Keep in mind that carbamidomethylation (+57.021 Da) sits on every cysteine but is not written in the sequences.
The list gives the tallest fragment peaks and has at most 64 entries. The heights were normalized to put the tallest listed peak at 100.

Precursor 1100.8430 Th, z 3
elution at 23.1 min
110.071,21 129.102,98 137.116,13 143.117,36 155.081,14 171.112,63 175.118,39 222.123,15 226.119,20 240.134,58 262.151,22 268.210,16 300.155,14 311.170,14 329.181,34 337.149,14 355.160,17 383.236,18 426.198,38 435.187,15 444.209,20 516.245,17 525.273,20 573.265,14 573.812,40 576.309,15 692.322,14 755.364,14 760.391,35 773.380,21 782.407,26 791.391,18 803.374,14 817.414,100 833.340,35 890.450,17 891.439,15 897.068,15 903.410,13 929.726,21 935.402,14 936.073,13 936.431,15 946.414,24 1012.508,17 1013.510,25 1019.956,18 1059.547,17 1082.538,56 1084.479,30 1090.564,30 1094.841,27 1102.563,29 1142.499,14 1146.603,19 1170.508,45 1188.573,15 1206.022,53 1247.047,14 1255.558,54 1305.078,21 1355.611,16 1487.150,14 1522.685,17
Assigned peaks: 143.117 (int. VA-CO), 155.081 (int. GP), 171.112 (int. VA), 175.118 (y1+), 240.134 (b2-H2O+), 262.151 (y2+), 311.170 (b3-H2O+), 329.181 (b3+), 426.198 (b4-H2O+), 435.187 (int. ADFT), 444.209 (b4+), 573.265 (b5-H2O+), 576.309 (y6+), 692.322 (b6+), 760.391 (y8+), 773.380 (b7-H2O+), 791.391 (b7+), 803.374 (y17++), 817.414 (y9+), 890.450 (b8+), 1019.956 (y22++), 1059.547 (y11+), 1084.479 (y23++), 1094.841 (parent-H2O+++), 1170.508 (y25++), 1206.022 (y26++), 1247.047 (y27-NH3++), 1255.558 (y27++), 1305.078 (y28++), 1355.611 (y29++)
Proposed peptide: EKADFTVVAGDEGSSTTGGSSEENKGPSGSAVSR
Confidence: 90%
PTMs: none
Formula: C133H214N40O58
Error: +1.4 ppm
Matched intensity: 54%
Protein: DNA ligase 3 (LIG3, P49916)
Protein positions: 834-867
Protein's organism: Homo sapiens
Neutral mass: 3299.507 Da
Stretches of unproven order: E1-A3, G10-D11, G13-T17, G18-E23, N24-K25, P27-S28, G29-V32

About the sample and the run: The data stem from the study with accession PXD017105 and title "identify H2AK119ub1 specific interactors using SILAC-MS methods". organism=Homo sapiens. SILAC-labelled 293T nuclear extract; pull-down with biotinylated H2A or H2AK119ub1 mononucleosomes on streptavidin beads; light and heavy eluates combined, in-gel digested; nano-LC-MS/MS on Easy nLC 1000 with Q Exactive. The sample: strain: HEK293T; material: nuclear extract pull-down; extract: mononucleosome pull-down, in-gel digest; bait: H2AK119ub1 mononucleosome and unmodified H2A mononucleosome mixed. Peptides were generated by digestion with trypsin. Fragment spectra were generated by HCD and measured on Q Exactive.